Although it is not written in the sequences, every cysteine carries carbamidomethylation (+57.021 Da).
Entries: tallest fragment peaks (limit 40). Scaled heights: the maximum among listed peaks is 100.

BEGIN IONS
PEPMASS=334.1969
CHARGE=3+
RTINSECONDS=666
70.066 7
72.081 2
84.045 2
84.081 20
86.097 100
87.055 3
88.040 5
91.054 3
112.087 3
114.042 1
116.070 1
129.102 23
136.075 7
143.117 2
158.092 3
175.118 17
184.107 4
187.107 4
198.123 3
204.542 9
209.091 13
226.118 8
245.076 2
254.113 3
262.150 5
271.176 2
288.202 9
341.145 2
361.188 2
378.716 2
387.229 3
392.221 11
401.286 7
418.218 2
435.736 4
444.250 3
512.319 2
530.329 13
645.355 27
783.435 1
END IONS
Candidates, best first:
1. INKDELIR (prob. 99%)
Modified residues: none
Elemental formula: C43H77N13O14
Calculated mass: 999.5713 Da
Explained intensity: 67%
Bond coverage: 7 of 7
Protein match: Titin (Ttn, A2ASS6)
Location: 19642-19649
Taxon: Mus musculus
Precursor neutral mass: 999.569 Da
What each peak is: y1 (175.12), y2 (288.20), y3 (401.29), y4 (530.33), y5 (645.36), y6++ (387.23), y7++ (444.25), y1-NH3 (158.09), y2-NH3 (271.18), y4-H2O (512.32), y6-NH3++ (378.72), y7-NH3++ (435.74), int. DE (245.08), E-H2O immonium (84.05), K-NH3 immonium (84.08), L/I immonium (86.10), N immonium (87.06), D immonium (88.04), R-NH3 immonium (112.09)

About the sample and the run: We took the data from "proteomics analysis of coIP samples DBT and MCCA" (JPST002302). The sample comes from Mus musculus. Conditions of this sample: genotype: wild type; treatment: IgG control pull-down. Proteolytic enzyme: trypsin. For these measurements the instrument was Q Exactive and fragmentation was done by HCD.